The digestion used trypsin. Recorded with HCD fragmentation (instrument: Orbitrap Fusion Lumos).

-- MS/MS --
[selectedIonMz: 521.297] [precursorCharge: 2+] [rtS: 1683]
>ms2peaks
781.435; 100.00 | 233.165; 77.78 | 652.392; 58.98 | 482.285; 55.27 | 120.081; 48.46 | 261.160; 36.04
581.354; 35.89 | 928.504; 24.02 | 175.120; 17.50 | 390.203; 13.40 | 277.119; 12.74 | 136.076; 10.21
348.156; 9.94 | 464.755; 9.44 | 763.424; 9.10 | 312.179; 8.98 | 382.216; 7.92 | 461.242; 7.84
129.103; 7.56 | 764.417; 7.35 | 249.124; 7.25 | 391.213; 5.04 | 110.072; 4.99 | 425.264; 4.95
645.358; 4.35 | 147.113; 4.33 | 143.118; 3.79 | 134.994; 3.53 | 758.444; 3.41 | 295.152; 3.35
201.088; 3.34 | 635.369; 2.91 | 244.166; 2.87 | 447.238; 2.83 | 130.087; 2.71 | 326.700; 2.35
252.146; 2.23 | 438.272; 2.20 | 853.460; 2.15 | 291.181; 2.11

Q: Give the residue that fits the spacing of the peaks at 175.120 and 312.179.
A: Between the peaks lies a gap of 137.059, matching histidine (H), for which the residue mass is 137.059.

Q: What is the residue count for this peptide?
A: Residue count: 9.

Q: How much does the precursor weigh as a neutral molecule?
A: Mass (neutral) 1040.579 Da, computed as (m/z − 1.00728) × 2.

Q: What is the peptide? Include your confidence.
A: LFEAVGLHR
Reliability: confident, 99%

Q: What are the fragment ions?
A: Imm-H 110.072, Imm-F 120.081, y1+ 175.120, int EA 201.088, a2+ 233.165, int FE-CO 249.124, b2+ 261.160, int FE 277.119, y5++ 291.181, y2-NH3+ 295.152, y2+ 312.179, y6++ 326.700, int FEA 348.156, y7-H2O++ 382.216, b3+ 390.203, y3+ 425.264, b4+ 461.242, y8++ 464.755, y4+ 482.285, y5+ 581.354, y6-NH3+ 635.369, y6+ 652.392, y7-H2O+ 763.424, y7+ 781.435, y8+ 928.504

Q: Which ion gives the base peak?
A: That peak, m/z 781.435, is y7+: the last 7 residues (EAVGLHR), charge 1+.